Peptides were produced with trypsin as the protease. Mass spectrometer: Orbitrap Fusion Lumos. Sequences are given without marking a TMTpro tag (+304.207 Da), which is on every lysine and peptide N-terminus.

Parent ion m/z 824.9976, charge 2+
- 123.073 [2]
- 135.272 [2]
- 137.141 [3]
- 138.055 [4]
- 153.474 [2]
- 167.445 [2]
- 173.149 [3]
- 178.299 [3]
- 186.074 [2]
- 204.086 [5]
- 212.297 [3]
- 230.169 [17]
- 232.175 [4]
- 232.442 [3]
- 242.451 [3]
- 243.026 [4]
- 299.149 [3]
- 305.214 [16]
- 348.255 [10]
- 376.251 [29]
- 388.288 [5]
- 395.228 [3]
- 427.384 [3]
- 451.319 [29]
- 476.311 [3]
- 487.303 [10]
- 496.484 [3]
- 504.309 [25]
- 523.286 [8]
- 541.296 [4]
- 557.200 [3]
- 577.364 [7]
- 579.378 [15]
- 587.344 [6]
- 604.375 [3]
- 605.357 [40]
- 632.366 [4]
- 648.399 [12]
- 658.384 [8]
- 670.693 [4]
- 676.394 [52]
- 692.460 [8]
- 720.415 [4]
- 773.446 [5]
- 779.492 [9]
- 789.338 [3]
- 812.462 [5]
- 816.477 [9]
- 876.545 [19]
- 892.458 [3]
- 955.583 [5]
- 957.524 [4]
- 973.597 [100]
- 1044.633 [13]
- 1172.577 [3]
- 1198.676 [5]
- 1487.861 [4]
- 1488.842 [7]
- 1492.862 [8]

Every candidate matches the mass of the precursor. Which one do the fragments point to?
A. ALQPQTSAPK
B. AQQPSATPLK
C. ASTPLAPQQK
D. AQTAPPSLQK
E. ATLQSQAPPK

Answer: D
Matches among the b and y ions: 3 for A, 5 for B, 4 for C, 15 for D and 3 for E.

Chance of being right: 0.99
Fragment assignments:
305.21,tag ion
348.26,a1
376.25,b1
395.23,int PPSL
451.32,y1
476.31,a2
487.30,y6++
504.31,b2
523.29,int PPSLQ
577.36,a3
579.38,y2
587.34,b3-H2O
605.36,b3
648.40,a4
658.38,b4-H2O
676.39,b4
692.46,y3
773.45,b5
779.49,y4
816.48,precursor-NH3++
876.55,y5
955.58,y6-H2O
957.52,b7
973.60,y6
1044.63,y7
1198.68,b9